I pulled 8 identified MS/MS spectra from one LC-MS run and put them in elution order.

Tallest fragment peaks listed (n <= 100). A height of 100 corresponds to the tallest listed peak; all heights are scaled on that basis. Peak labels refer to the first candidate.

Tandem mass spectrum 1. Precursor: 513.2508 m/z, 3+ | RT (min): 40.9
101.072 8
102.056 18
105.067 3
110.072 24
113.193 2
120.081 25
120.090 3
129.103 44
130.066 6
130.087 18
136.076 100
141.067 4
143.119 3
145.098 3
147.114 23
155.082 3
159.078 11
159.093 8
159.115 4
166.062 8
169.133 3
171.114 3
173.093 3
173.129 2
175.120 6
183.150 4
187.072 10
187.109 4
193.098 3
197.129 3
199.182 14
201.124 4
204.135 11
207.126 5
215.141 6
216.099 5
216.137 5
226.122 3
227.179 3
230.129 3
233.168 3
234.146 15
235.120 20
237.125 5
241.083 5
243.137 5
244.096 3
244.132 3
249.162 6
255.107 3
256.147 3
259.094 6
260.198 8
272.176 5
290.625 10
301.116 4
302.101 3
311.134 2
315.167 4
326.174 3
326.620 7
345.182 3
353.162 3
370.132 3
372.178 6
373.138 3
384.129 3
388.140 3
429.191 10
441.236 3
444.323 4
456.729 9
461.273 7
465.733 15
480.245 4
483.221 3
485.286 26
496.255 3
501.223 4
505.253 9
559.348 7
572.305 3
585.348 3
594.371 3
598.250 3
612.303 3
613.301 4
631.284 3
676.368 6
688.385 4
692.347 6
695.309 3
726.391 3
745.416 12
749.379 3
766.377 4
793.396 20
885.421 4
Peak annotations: [(136.076, "immonium Y"), (129.103, "y1-18"), (147.114, "y1"), (102.056, "immonium E"), (130.087, "y1-17"), (745.416, "y7"), (260.198, "y2"), (559.348, "y5"), (215.141, "a2"), (372.178, "b3"), (243.137, "b2"), (501.223, "b4"), (688.385, "y6"), (444.323, "y4"), (388.140, "internal-EEE"), (373.138, "internal-GEDA"), (302.101, "internal-GED")]
Top hit: IEEEEYGEDAILK
Confidence: very high
Close rivals: none close
Chemical formula: C67H104N14O27
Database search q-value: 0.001
Observed mass: 1536.731 Da

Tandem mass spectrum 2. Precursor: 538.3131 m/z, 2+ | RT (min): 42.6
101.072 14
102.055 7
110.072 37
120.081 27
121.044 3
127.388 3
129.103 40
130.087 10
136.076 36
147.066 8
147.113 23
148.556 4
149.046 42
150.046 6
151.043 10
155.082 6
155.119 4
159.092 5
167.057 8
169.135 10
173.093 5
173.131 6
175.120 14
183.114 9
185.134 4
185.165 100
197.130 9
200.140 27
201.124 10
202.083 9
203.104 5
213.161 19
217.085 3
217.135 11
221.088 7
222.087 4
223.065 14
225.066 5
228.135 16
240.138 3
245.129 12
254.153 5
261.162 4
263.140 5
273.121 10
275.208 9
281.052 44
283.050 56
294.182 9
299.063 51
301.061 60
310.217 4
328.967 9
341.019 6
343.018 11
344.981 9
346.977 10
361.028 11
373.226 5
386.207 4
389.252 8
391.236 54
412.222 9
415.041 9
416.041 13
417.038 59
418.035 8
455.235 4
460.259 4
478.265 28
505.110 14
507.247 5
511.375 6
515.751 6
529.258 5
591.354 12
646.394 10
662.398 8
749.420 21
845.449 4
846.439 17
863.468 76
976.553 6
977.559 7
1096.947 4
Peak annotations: [(185.165, "a2"), (863.468, "y8"), (391.236, "y3"), (129.103, "y1-18"), (478.265, "y4"), (120.081, "immonium F"), (147.113, "y1"), (749.420, "y7"), (213.161, "b2"), (846.439, "y8-17"), (591.354, "y5"), (273.121, "internal-NSA"), (130.087, "y1-17"), (294.182, "y2"), (662.398, "y6"), (977.559, "y9 M+1"), (976.553, "y9"), (373.226, "y3-18"), (386.207, "internal-INSA"), (460.259, "y4-18"), (845.449, "y8-18")]
Top hit: VINSALSPFK
Confidence: very high
Close rivals: none close
Chemical formula: C50H82N12O14
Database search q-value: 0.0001
Observed mass: 1074.612 Da

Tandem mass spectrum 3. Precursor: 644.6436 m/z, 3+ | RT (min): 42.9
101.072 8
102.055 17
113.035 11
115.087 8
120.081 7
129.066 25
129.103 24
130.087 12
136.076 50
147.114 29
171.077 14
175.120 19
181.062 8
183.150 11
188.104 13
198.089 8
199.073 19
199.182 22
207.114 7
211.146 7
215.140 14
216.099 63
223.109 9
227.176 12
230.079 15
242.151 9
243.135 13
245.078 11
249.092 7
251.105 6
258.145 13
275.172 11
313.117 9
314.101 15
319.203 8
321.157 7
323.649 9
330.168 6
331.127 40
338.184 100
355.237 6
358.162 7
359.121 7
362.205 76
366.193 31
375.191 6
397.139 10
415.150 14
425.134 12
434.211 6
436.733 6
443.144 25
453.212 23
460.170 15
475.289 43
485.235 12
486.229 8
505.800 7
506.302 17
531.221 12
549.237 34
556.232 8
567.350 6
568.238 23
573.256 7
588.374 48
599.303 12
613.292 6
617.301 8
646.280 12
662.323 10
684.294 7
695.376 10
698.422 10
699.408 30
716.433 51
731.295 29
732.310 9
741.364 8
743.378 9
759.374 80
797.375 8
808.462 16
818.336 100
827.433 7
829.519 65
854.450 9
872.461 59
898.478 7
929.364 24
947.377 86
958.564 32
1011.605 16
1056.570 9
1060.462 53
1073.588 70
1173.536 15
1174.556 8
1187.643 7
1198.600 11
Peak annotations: [(338.184, "y2"), (818.336, "y6"), (947.377, "y7"), (759.374, "b7"), (872.461, "b8"), (1060.462, "y8"), (136.076, "immonium Y"), (549.237, "b5"), (731.295, "y5"), (929.364, "y7-18"), (568.238, "y4"), (453.212, "y3"), (175.120, "y1"), (102.055, "immonium E"), (808.462, "b8-64"), (1173.536, "y9"), (531.221, "b5-18"), (485.235, "b5-64"), (695.376, "b7-64"), (323.649, "b6^2+"), (854.450, "b8-18"), (741.364, "b7-18"), (321.157, "y2-17"), (436.733, "b8^2+"), (330.168, "internal-IES"), (434.211, "b4")]
Top hit: GTM[Oxidation]KDPIIIESYDDYR
Confidence: very high
Close rivals: none close
Chemical formula: C84H130N20O30S
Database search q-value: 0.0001
Observed mass: 1930.909 Da

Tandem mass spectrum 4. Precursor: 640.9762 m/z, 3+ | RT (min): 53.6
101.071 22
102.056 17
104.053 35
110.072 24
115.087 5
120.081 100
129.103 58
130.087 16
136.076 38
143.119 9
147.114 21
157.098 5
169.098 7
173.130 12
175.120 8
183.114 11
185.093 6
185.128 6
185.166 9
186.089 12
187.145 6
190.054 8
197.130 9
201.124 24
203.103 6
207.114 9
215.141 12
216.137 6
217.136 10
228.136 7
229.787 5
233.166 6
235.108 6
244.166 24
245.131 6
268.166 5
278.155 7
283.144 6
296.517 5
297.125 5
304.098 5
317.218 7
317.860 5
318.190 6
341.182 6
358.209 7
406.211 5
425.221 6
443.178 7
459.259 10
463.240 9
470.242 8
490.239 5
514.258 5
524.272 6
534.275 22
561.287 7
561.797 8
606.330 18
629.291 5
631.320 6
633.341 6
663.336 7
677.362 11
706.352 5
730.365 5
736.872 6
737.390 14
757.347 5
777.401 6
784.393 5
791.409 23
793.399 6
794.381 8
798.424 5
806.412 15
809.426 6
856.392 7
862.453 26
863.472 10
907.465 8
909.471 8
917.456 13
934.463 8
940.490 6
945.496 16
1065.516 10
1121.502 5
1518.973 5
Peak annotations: [(120.081, "immonium F"), (129.103, "y1-18"), (104.053, "immonium M"), (244.166, "y2"), (101.071, "immonium Q"), (147.114, "y1"), (606.330, "y5"), (102.056, "immonium E"), (130.087, "y1-17"), (806.412, "y7"), (917.456, "y8-17"), (677.362, "y6"), (1065.516, "y9"), (459.259, "y4"), (934.463, "y8"), (228.136, "b2"), (358.209, "y3"), (856.392, "b8"), (443.178, "internal-PSEE"), (341.182, "y3-17"), (757.347, "b7")]
Top hit: INSPSEEVMQEAFTNPK
Confidence: very high
Close rivals: none close
Chemical formula: C82H129N21O30S
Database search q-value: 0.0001
Observed mass: 1919.907 Da

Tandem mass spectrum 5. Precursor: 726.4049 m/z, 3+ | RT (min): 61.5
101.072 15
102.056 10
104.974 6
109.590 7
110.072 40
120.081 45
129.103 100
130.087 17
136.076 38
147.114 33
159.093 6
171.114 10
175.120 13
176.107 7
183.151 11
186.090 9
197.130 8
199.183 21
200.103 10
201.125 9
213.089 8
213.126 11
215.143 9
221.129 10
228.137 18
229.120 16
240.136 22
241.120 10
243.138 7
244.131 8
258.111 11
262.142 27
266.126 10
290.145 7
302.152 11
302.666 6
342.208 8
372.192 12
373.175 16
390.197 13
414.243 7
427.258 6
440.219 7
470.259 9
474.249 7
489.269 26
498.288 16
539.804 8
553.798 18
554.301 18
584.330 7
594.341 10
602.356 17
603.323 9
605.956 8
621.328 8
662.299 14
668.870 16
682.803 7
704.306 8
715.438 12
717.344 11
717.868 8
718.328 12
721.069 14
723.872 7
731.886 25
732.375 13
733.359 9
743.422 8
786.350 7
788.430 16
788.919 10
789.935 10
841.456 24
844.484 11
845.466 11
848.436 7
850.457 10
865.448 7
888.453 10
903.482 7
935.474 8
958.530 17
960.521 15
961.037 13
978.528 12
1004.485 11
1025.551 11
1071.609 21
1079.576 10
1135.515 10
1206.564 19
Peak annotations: [(129.103, "y1-18"), (110.072, "immonium H"), (147.114, "y1"), (262.142, "y2"), (489.269, "y4"), (731.886, "b12^2+"), (240.136, "b2-18"), (1071.609, "y9"), (554.301, "b9^2+ M+1"), (553.798, "b9^2+"), (602.356, "y5"), (130.087, "y1-17"), (958.530, "y8"), (788.430, "b13^2+"), (373.175, "y3-17"), (668.870, "y11^2+"), (960.521, "y16^2+"), (101.072, "immonium Q"), (390.197, "y3"), (715.438, "y6"), (978.528, "b8"), (372.192, "y3-18"), (844.484, "y7"), (789.935, "y13^2+"), (241.120, "b2-17"), (102.056, "immonium E"), (244.131, "y2-18")]
Top hit: KEVEILEHQLNELIVQDK
Confidence: very high
Close rivals: none close
Chemical formula: C96H161N25O32
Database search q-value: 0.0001
Observed mass: 2176.193 Da

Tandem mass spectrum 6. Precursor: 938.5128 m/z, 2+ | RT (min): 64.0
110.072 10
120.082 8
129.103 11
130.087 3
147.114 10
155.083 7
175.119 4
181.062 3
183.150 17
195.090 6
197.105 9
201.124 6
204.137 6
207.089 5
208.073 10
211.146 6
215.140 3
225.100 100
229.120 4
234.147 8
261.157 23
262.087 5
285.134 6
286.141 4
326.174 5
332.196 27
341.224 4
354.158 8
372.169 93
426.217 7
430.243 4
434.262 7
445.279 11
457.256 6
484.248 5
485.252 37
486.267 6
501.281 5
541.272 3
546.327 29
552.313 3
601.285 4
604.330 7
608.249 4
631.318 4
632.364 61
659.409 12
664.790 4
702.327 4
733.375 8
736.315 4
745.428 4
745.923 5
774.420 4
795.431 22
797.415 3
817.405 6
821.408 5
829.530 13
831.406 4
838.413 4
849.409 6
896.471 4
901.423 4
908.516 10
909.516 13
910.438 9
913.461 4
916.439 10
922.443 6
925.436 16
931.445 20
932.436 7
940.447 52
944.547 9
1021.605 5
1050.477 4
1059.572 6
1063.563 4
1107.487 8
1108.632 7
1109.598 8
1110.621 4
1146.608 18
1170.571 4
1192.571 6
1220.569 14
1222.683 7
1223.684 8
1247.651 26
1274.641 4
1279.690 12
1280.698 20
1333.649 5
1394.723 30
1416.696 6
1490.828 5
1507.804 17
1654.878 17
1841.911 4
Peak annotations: [(632.364, "y6"), (795.431, "y7"), (1279.690, "y12"), (129.103, "y1-18"), (147.114, "y1"), (908.516, "y8"), (1223.684, "y11 M+1"), (234.147, "y2"), (1222.683, "y11"), (1108.632, "y10"), (434.262, "y4"), (201.124, "a2"), (745.923, "y14^2+ M+1"), (1021.605, "y9"), (484.248, "b5"), (1063.563, "b11-18"), (229.120, "b2"), (838.413, "b9-17"), (745.428, "y14^2+"), (130.087, "y1-17")]
Top hit: LDTGPIGNSLLYPTSLSK
Confidence: very high
Close rivals: none close
Chemical formula: C84H138N20O28
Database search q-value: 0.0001
Observed mass: 1875.011 Da

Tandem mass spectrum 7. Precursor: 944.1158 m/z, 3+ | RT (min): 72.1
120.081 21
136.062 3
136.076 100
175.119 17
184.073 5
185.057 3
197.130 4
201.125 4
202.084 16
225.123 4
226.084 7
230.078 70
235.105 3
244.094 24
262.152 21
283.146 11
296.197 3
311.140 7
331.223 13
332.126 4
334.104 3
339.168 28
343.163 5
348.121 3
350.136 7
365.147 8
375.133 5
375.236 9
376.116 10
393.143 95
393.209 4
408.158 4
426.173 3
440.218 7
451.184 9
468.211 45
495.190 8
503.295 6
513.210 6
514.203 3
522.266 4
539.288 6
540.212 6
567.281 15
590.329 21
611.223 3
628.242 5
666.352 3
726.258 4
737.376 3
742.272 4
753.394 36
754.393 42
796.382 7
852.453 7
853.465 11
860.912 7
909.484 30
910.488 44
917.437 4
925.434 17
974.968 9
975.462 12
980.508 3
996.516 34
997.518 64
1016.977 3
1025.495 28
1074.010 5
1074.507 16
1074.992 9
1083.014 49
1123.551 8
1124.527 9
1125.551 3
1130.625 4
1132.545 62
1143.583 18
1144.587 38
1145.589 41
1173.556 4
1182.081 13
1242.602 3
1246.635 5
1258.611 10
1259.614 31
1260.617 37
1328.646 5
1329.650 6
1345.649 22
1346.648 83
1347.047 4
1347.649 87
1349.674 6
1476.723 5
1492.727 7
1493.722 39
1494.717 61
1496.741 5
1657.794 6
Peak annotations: [(1132.545, "y19^2+"), (1083.014, "y18^2+"), (468.211, "b4"), (1025.495, "y17^2+"), (339.168, "b3"), (925.434, "y15^2+"), (175.119, "y1"), (1074.507, "y18-17^2+"), (567.281, "b5"), (1182.081, "y20^2+"), (331.223, "y2"), (975.462, "y16^2+ M+1"), (974.968, "y16^2+"), (451.184, "b4-17"), (1123.551, "y19-18^2+"), (860.912, "y14^2+"), (796.382, "y13^2+"), (440.218, "a4"), (539.288, "a5"), (1074.010, "y18-18^2+"), (343.163, "internal-NEV"), (197.130, "a2"), (522.266, "y8-18^2+"), (1173.556, "y9-17"), (225.123, "b2"), (1016.977, "y17-17^2+"), (666.352, "b6")]
Top hit: [Gln->pyro-Glu]-QLNEVVDTVEENVSTEKEQETDRR
Confidence: high
Close rivals: none close
Chemical formula: C115H188N34O49
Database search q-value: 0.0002
Observed mass: 2829.326 Da

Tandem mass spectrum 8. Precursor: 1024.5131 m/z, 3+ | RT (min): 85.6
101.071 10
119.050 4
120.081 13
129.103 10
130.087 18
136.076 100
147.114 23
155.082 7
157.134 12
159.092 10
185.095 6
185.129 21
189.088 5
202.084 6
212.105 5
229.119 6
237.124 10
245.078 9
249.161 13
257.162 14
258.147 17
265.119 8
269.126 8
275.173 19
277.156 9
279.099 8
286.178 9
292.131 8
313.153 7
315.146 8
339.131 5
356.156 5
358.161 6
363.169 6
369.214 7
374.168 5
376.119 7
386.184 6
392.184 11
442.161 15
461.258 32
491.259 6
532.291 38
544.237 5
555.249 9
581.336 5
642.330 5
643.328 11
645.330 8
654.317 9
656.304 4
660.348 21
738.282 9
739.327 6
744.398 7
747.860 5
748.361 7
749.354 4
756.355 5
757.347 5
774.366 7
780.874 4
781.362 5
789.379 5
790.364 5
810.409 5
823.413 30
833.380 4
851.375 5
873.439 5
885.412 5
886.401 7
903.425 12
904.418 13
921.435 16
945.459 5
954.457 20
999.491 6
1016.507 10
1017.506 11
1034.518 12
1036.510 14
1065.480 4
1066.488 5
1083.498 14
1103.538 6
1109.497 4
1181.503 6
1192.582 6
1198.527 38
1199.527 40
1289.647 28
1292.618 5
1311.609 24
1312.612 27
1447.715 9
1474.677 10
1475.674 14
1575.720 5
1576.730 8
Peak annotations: [(136.076, "immonium Y"), (1289.647, "y11"), (147.114, "y1"), (130.087, "y1-17"), (442.161, "b3"), (1036.510, "y8"), (120.081, "immonium F"), (392.184, "internal-DYL"), (101.071, "immonium Q"), (129.103, "y1-18"), (555.249, "b4"), (654.317, "b5"), (1447.715, "y13"), (279.099, "b2"), (645.330, "y11^2+"), (313.153, "internal-PNT"), (744.398, "y6"), (1192.582, "y10"), (363.169, "internal-NTF"), (945.459, "y17-17^2+"), (873.439, "y7"), (810.409, "b7"), (789.379, "y14-17^2+"), (581.336, "y5")]
Top hit: YDYLVVGVGAQPNTFGTPGVYEYSSFLK
Confidence: high
Close rivals: none close
Chemical formula: C145H207N31O43
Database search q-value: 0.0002
Observed mass: 3070.517 Da

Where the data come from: Species sampled: Saccharomyces cerevisiae. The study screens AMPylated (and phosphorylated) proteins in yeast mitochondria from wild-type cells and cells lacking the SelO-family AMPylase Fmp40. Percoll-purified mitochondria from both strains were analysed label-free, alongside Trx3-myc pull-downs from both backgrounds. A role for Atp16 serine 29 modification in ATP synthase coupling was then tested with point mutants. Conditions of this sample: material: mitochondria; genotype: fmp40 deletion; method: Orbitrap Exploris 480, DDA positive mode. The digest was prepared with trypsin. The spectra were recorded with HCD fragmentation.